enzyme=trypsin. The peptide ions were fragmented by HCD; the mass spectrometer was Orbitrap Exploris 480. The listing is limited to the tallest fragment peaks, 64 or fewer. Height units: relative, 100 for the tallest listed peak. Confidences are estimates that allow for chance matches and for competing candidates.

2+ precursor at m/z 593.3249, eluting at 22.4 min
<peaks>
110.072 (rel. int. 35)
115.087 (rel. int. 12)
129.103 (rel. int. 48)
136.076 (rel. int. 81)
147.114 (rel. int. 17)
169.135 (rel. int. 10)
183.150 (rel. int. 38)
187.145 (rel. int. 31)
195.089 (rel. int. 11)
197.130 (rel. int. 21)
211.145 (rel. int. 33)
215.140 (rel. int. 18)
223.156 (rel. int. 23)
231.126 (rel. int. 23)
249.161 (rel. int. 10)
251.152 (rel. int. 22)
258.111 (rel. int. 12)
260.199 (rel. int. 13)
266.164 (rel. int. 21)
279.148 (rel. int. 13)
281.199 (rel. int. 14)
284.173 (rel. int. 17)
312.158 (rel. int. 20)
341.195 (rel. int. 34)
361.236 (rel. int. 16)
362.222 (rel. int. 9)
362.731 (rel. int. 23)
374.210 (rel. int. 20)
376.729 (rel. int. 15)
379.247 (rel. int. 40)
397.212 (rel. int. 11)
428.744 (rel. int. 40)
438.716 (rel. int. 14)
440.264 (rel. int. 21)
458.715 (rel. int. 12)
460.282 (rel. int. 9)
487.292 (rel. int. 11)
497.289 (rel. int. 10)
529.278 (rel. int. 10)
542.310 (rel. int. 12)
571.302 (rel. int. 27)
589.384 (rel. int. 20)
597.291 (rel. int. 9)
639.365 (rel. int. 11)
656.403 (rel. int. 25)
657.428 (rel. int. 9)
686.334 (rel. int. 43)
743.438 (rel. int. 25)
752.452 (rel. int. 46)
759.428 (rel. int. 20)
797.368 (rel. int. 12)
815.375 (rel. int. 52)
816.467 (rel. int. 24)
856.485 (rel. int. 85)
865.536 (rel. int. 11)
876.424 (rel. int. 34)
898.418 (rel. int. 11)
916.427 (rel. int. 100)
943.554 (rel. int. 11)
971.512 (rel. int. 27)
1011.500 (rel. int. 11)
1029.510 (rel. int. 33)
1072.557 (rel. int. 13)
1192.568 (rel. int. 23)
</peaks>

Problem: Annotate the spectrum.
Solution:
147.114 → y1+
260.199 → y2+
460.282 → y4+
759.428 → y7+
856.485 → y8+
428.744 → y8++
971.512 → y9+
1072.557 → y10+
215.140 → b2+
129.103 → y1-H2O+
197.130 → b2-H2O+
312.158 → b3-H2O+
187.145 → a2+
397.212 → int. PGLE
597.291 → int. PGLEAE

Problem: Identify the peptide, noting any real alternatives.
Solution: LTDPGLEAELK
Reliability: high, 99%
Looks chimeric with: KHIPIYLTEDMVGHK (3+), giving b2+ 266.164, y2+ 284.173, y3+ 341.195, b3+ 379.247, y4+ 440.264, y5+ 571.302, b5+ 589.384, y6+ 686.334, b6+ 752.452, y7+ 815.375, b7+ 865.536, y8+ 916.427, y9+ 1029.510, y10+ 1192.568